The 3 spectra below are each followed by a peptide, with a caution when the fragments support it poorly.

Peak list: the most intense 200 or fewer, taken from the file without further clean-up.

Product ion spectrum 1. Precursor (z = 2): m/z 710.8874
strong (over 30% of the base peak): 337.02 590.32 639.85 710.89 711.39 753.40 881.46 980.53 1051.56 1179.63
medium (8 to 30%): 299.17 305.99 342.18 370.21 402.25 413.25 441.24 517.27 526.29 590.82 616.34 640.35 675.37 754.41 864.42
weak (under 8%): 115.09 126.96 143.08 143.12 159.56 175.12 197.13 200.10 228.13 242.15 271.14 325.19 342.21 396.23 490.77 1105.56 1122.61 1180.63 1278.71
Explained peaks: 175.12 -> y1, 402.25 -> y3, 517.27 -> y4, 616.34 -> y5, 753.40 -> y6, 881.46 -> y7, 980.53 -> y8, 490.77 -> y8(2+), 1051.56 -> y9, 526.29 -> y9(2+), 1122.61 -> y10, 1179.63 -> y11, 590.32 -> y11(2+), 639.85 -> y12(2+), 675.37 -> y13(2+), 143.08 -> b2, 242.15 -> b3, 299.17 -> b4, 370.21 -> b5, 441.24 -> b6, 115.09 -> a2, 342.21 -> a5, 413.25 -> a6, 710.89 -> precursor(2+), 200.10 -> GAA internal, 228.13 -> VQ internal, 590.82 -> y11(2+) isotope, 640.35 -> y12(2+) isotope, 711.39 -> precursor(2+) isotope, 754.41 -> y6 isotope, 1180.63 -> y11 isotope
What it could be:
1. AAVGAAVQHVDNLR [firm]

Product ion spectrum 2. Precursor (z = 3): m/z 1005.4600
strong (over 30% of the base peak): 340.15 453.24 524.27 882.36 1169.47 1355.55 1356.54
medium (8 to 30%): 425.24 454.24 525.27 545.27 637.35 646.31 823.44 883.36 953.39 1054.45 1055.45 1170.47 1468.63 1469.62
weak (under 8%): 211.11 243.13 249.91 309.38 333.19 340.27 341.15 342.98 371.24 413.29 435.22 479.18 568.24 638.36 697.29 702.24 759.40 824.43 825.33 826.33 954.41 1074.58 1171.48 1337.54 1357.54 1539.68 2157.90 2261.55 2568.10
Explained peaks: 568.24 -> y4, 697.29 -> y5, 825.33 -> y6, 882.36 -> y7, 953.39 -> y8, 1054.45 -> y9, 1169.47 -> y10, 1355.55 -> y11, 1468.63 -> y12, 1337.54 -> y11-H2O, 425.24 -> PVN[Deamidated]L internal, 826.33 -> y6 isotope, 883.36 -> y7 isotope, 954.41 -> y8 isotope, 1055.45 -> y9 isotope, 1170.47 -> y10 isotope, 1356.54 -> y11 isotope, 1357.54 -> y11 2nd isotope, 1469.62 -> y12 isotope
What it could be:
1. YSANVMVDGKPVN[Deamidated]LGLWDTAGQEDYDR [tentative]
2. YSAN[Deamidated]VMVDGKPVNLGLWDTAGQEDYDR [tentative]
3. YSANVMVDGKPVNLGLWDTAGQEDYDR with an M+1 precursor [speculative]

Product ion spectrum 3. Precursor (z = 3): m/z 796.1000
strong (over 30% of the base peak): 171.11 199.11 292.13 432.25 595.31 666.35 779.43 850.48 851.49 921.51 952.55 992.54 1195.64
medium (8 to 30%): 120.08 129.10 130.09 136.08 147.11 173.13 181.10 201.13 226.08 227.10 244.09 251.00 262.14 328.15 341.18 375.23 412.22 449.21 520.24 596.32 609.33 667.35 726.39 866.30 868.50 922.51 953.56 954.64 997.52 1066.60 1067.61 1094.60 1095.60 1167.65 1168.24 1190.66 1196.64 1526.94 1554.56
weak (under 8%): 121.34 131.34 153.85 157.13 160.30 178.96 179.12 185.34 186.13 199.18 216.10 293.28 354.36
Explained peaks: 147.11 -> y1, 262.14 -> y2, 375.23 -> y3, 432.25 -> y4, 595.31 -> y5, 666.35 -> y6, 779.43 -> y7, 850.48 -> y8, 921.51 -> y9, 992.54 -> y10, 1190.66 -> y12, 129.10 -> y1-H2O, 130.09 -> y1-NH3, 171.11 -> GL internal, 181.10 -> PT-H2O internal, 199.11 -> PT internal, 227.10 -> EP internal, 292.13 -> AYG internal, 328.15 -> EPT internal, 341.18 -> PTAA internal, 412.22 -> PTAAA internal, 449.21 -> YGLD internal, 136.08 -> imm(Y), 596.32 -> y5 isotope, 667.35 -> y6 isotope, 922.51 -> y9 isotope
What it could be:
1. SGLNVLRVIN[Deamidated]EPTAAALAYGLDK [tentative]
2. SGLN[Deamidated]VLRVINEPTAAALAYGLDK [tentative]
3. SGLNVLRVINEPTAAALAYGLDK with an M+1 precursor [speculative]

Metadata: Organism of origin: Homo sapiens. The fragments were produced by HCD.